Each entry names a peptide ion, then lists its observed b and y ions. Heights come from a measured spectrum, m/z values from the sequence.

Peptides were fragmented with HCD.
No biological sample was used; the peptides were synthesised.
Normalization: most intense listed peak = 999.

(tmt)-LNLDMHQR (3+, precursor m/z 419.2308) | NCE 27
175.119 180 = y1;
220.622 480 = y3^2;
286.142 969 = y4^2;
303.178 420 = y2;
343.254 130 = b1;
343.656 110 = y5^2;
400.198 40 = y6^2;
440.236 689 = y3;
457.219 40 = y7^2;
457.297 659 = b2;
477.257 50 = b6^2;
541.287 20 = b7^2;
570.381 240 = b3;
571.277 370 = y4;
685.408 999 = b4;
686.304 220 = y5;
799.388 30 = y6;
816.449 140 = b5;
913.431 20 = y7

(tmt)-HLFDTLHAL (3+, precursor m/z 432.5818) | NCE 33
132.102 110 = y1;
184.118 100 = b1^2;
203.139 90 = y2;
240.660 40 = b2^2;
314.194 50 = b3^2;
340.198 200 = y3;
367.229 999 = b1;
371.708 190 = b4^2;
422.232 280 = b5^2;
453.282 30 = y4;
480.313 420 = b2;
554.330 40 = y5;
627.382 40 = b3;
669.357 90 = y6;
742.409 70 = b4;
816.425 60 = y7;
843.456 180 = b5;
956.540 70 = b6

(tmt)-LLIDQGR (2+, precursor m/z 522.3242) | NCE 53
175.119 909 = y1;
232.140 210 = y2;
343.254 999 = b1;
360.199 799 = y3;
456.338 539 = b2;
475.226 40 = y4;
569.422 60 = b3;
588.310 20 = y5;
684.449 90 = b4;
701.394 20 = y6

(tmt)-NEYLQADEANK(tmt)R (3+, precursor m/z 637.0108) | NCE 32
175.119 90 = y1;
266.692 20 = y2^2;
323.714 10 = y3^2;
344.213 50 = b1;
359.232 280 = y4^2;
423.753 999 = y5^2;
473.256 140 = b2;
481.267 30 = y6^2;
516.785 30 = y7^2;
580.815 40 = y8^2;
636.319 220 = b3;
717.457 20 = y4;
718.888 130 = y10^2;
749.403 160 = b4;
783.410 80 = y11^2;
846.500 30 = y5;
867.957 150 = b11^2;
877.462 629 = b5;
948.499 30 = b6;
961.526 20 = y6;
1032.564 30 = y7;
1063.526 320 = b7;
1160.622 20 = y8;
1192.568 60 = b8

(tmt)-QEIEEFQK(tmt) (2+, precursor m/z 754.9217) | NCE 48
358.229 849 = b1;
376.276 300 = y1;
487.271 999 = b2;
504.334 120 = y2;
600.355 230 = b3;
651.403 90 = y3;
729.398 240 = b4;
780.445 30 = y4;
858.441 120 = b5;
909.488 30 = y5;
1005.509 10 = b6

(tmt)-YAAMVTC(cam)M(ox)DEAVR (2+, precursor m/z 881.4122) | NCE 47
175.119 999 = y1;
274.187 90 = y2;
345.224 290 = y3;
393.234 779 = b1;
464.271 719 = b2;
474.267 659 = y4;
535.308 989 = b3;
589.294 90 = y5;
666.348 639 = b4;
765.417 210 = b5;
866.464 70 = b6

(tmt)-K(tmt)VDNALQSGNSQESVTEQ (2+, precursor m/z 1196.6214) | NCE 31
147.076 290 = y1;
276.119 90 = y2;
377.167 220 = y3;
476.235 60 = y4;
563.267 70 = y5;
587.428 250 = b1;
686.403 40 = b9^2;
692.310 40 = y6;
743.425 280 = b10^2;
786.941 270 = b11^2;
801.523 699 = b3;
820.368 30 = y7;
850.970 400 = b12^2;
915.492 989 = b13^2;
959.008 999 = b14^2;
986.604 260 = b5;
1008.542 500 = b15^2;
1059.066 310 = b16^2;
1078.465 10 = y10;
1099.688 390 = b6;
1123.587 320 = b17^2;
1165.497 30 = y11;
1227.746 430 = b7;
1293.555 20 = y12;
1314.778 150 = b8;
1371.800 60 = b9;
1485.843 110 = b10;
1572.875 50 = b11;
1700.933 50 = b12;
1829.976 40 = b13;
1917.008 20 = b14

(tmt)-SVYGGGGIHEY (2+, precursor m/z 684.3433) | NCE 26
311.124 20 = y2;
317.202 20 = b1;
416.271 50 = b2;
448.183 340 = y3;
529.285 999 = b9^2;
561.267 10 = y4;
579.334 40 = b3;
593.806 989 = b10^2;
618.288 20 = y5;
636.355 20 = b4;
693.377 40 = b5;
732.331 10 = y7;
750.398 40 = b6;
789.353 30 = y8;
807.420 360 = b7;
920.504 859 = b8;
952.416 30 = y9;
1051.484 10 = y10;
1057.563 60 = b9

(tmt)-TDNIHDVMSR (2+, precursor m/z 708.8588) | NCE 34
175.119 330 = y1;
262.151 50 = y2;
331.218 80 = b1;
393.191 60 = y3;
405.719 40 = b5^2;
446.245 460 = b2;
463.232 619 = b6^2;
492.260 999 = y4;
512.767 390 = b7^2;
560.288 170 = b3;
578.287 90 = b8^2;
607.287 90 = y5;
621.803 30 = b9^2;
673.372 230 = b4;
744.346 140 = y6;
810.431 100 = b5;
857.430 50 = y7;
925.458 649 = b6;
971.473 320 = y8;
1024.526 80 = b7;
1086.500 100 = y9;
1155.567 50 = b8;
1242.599 80 = b9